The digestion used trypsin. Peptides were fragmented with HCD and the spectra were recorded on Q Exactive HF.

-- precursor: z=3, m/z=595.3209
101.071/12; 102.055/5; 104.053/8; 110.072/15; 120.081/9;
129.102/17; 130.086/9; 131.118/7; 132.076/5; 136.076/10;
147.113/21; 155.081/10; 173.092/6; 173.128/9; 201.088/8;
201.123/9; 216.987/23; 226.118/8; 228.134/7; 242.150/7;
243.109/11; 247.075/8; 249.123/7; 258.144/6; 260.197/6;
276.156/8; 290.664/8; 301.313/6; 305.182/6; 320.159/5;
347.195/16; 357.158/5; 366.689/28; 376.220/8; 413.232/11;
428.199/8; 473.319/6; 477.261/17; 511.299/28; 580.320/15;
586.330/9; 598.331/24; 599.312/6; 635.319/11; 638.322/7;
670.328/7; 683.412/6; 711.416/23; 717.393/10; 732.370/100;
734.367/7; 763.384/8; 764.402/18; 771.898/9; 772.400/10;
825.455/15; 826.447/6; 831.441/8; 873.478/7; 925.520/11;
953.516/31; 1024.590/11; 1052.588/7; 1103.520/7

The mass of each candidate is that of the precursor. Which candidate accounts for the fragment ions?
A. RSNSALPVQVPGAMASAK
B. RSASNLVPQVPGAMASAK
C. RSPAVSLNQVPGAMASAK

Option: C; peptide: RSPAVSLNQVPGAMASAK.

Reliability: 0.99
Interpreted peaks:
ion	m/z
immonium Q	101.071
immonium M	104.053
y1-H2O	129.102
y1-NH3	130.086
y1	147.113
int. PG	155.081
y2-NH3	201.123
int. PGA	226.118
int. LN	228.134
int. NQ	243.109
int. AVS	258.144
b6-H2O^2+	290.664
y3	305.182
int. PGAM	357.158
y8^2+	366.689
y4	376.220
b8^2+	413.232
int. PGAMA	428.199
b9^2+	477.261
b5	511.299
b6-H2O	580.320
b6	598.331
y7	635.319
b7	711.416
y8	732.370
b8	825.455
y9	831.441
a9	925.520
b9	953.516
a10	1024.590
b10	1052.588